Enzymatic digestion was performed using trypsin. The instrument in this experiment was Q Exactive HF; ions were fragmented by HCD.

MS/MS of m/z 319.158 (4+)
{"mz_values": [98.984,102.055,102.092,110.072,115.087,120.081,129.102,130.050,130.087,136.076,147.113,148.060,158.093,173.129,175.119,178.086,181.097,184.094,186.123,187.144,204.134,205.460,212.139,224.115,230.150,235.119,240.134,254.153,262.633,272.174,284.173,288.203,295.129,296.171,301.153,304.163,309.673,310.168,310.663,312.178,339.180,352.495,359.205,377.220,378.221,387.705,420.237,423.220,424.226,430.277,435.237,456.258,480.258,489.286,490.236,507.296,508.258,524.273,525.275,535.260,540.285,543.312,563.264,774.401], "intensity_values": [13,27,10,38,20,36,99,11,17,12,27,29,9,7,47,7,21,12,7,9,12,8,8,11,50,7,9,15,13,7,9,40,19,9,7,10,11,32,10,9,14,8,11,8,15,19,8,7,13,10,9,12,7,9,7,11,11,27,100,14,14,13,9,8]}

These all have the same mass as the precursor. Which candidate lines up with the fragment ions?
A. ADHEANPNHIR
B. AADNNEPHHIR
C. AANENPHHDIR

Choose C, AANENPHHDIR.

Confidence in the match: 0.99
Fragment matches: 102.055 = immonium E; 110.072 = immonium H; 115.087 = a2; 158.093 = y1-NH3; 175.119 = y1; 288.203 = y2; 339.180 = y5^2; 387.705 = y6^2; 540.285 = y4; 774.401 = y6